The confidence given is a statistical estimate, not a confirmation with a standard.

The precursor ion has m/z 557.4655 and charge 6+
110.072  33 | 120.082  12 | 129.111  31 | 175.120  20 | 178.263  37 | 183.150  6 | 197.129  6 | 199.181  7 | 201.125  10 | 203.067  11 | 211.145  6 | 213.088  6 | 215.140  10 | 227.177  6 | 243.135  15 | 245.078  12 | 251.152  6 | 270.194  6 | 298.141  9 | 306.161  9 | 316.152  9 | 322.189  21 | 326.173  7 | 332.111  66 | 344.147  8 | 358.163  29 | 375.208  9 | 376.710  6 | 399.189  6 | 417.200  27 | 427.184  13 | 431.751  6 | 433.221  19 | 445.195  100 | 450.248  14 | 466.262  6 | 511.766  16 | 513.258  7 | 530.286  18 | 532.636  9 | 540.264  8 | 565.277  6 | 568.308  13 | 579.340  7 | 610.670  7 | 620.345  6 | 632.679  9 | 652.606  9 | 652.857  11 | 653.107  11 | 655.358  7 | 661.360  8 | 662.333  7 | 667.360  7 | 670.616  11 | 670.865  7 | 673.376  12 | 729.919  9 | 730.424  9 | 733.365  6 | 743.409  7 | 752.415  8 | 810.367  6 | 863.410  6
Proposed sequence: RIPSGTHLC(cam)IPLLHFSTSPLLHEAPDQFR
Certainty: 99%
Molecular formula: C151H235N43O41S
Mass error: +4.4 ppm
Backbone bonds with an ion: 16 of 28
Protein: Cytochrome P450 monooxygenase protein (RHE_PD00249, Q8KLD6)
Species: Rhizobium etli
Order not fixed by the main ion series: R1-I2, P3-H7, P11-L12, F15-S16, T17-L20, L21-E23
Matched peaks:
175.120  y(1)
322.189  y(2)
450.248  y(3)
565.277  y(4)
662.333  y(5)
733.365  y(6)
270.194  b(2)
375.208  b(7)++
431.751  b(8)++
511.766  b(9)++
568.308  b(10)++
673.376  b(12)++
729.919  b(13)++
532.636  b(14)+++
610.670  b(16)+++
743.409  b(20)+++
433.221  y(3)-NH3
298.141  int(EAP)
110.072  imm H
120.082  imm F
730.424  b(13)++ isotope

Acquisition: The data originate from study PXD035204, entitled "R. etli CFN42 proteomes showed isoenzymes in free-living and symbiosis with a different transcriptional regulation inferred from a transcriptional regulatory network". Sample from Rhizobium etli CFN 42. Cells lysed in urea/CHAPS, reduced, alkylated with IAA, ethanol-precipitated, lysines chemically acetylated, trypsin-digested, SDC removed; nano-LC-MS/MS on Orbitrap, MaxQuant label-free identification. Sample conditions: strain: CFN42; material: bacteroids from root nodules; setting: symbiosis with Phaseolus vulgaris; time: 18 days post-inoculation. Proteins were subjected to digestion with trypsin. Which instrument and fragmentation? LTQ and HCD.